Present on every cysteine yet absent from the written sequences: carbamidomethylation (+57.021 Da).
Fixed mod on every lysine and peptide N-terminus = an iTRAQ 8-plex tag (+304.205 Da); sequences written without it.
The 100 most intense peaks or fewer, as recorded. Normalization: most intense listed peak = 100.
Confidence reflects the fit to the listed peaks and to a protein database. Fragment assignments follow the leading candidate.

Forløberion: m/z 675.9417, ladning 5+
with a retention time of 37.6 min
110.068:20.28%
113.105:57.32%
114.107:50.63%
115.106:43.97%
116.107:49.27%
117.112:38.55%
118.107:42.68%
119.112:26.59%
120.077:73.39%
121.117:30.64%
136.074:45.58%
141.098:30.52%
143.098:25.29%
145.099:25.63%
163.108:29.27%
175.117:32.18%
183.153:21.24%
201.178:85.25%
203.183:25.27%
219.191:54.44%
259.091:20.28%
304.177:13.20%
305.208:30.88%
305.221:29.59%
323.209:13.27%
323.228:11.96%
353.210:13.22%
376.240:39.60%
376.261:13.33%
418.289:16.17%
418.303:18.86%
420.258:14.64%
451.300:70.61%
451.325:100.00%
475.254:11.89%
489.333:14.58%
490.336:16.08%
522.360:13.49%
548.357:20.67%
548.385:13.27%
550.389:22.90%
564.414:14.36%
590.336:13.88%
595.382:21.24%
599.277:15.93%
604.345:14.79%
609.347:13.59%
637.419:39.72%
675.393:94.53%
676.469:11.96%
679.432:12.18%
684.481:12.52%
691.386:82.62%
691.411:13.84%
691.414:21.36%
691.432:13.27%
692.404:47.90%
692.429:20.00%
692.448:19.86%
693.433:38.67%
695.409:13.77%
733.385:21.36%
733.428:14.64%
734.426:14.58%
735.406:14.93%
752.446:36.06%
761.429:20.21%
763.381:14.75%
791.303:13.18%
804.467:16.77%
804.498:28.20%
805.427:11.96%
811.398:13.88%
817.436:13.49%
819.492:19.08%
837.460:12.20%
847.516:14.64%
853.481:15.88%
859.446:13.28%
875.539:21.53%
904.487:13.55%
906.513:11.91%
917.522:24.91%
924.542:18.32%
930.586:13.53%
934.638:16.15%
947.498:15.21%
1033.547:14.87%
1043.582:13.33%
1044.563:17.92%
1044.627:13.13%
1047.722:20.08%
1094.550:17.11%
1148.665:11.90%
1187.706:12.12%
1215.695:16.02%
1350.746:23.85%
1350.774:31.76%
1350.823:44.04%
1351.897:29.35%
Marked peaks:
451.33: y1
550.39: y2
637.42: y3
752.45: y4
853.48: y5
924.54: y6
489.33: b2
691.39: b4
804.47: b5
735.41: y4-NH3
906.51: y6-H2O
1187.71: y9-H2O
113.11: tag reporter
114.11: tag reporter
115.11: tag reporter
116.11: tag reporter
117.11: tag reporter
118.11: tag reporter
119.11: tag reporter
121.12: tag reporter
Shortlist:
* ALSDLAGGGSSDSNEADTFAPLAATN[Deamidated]SVK [good, 90%]
Mods: deamidation on N26
Mass error: -6.4 ppm
Matched intensity: 28%
Protein: Nucleoside phosphorylase domain-containing protein (Ahy_B10g104911, A0A444X720)
Measured neutral mass: 3374.672 Da
Order taken from the database: A1-L2, S3-D4, A6-A23

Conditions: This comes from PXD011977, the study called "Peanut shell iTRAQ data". The biological material was derived from Arachis hypogaea. Proteomic identification and quantitation of peanut shells under different treatment conditions. Samples were iTRAQ-labelled, pooled into two multiplexed sets, and each set was separated into high-pH reversed-phase fractions analysed by LC-MS/MS. Experimental condition: run type: fraction series; material: shell; extract: high-pH reversed-phase peptide fraction; itraq channels: mixed treatment conditions. Proteolysis: trypsin. The peptides were measured on TripleTOF 5600.